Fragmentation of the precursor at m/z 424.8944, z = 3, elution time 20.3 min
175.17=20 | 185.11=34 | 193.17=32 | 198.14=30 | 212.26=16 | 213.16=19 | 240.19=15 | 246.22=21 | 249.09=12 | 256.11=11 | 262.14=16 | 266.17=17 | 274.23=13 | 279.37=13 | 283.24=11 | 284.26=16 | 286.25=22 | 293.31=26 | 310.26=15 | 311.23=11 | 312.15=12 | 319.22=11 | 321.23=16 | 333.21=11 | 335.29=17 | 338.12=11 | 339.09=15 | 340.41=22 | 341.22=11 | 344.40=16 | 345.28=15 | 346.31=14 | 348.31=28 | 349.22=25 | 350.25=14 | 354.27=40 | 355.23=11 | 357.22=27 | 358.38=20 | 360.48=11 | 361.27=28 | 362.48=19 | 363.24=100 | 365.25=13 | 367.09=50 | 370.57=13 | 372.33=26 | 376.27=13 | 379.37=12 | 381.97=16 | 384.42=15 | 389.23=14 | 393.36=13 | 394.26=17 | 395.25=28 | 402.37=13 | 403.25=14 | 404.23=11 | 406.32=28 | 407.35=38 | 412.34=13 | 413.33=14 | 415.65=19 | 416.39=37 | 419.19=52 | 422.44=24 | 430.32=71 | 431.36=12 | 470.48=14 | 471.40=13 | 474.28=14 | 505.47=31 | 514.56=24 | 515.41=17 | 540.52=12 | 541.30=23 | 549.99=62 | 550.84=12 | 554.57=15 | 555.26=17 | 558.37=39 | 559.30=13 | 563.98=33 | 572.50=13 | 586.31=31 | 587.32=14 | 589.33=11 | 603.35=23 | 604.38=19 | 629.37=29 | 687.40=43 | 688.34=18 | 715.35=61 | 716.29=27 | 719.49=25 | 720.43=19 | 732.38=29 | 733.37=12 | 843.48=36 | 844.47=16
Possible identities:
1. REHYEKPSVK 99%
Modifications: none
Elemental formula: C56H89N17O17
Monoisotopic mass: 1271.6622 Da
Precursor error: -0.7 ppm
Explained intensity: 27%
Cleavages seen: 7 of 9
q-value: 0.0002
Observed mass: 1271.661 Da
Peak labels: {"y2 +VK": 246.22, "y3 +S": 333.21, "y4 +P": 430.32, "y5 +K": 558.37, "y6 +E": 687.40, "y6^2+": 344.40, "b2 +RE": 286.25, "b4 +HY": 586.31, "b5 +E": 715.35, "b6 +K": 843.48, "b6^2+": 422.44, "b9^2+ +PSV": 563.98, "a3": 395.25, "precursor-H2O^3+": 419.19, "y4 isotope": 431.36, "y5 isotope": 559.30, "b4 isotope": 587.32, "y6 isotope": 688.34, "b5 isotope": 716.29, "b6 isotope": 844.47}

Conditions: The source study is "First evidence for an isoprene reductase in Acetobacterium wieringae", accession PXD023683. Sample details: organism: enrichment culture (Acetobacterium wieringae and Comamonas sp.); material: cells; medium: H2/bicarbonate minimal medium; treatment: isoprene; time: 10 days. The digest was prepared with trypsin. The instrument was Orbitrap Fusion Lumos, and the fragmentation method was HCD. Fragment tolerance: 0.5 m/z.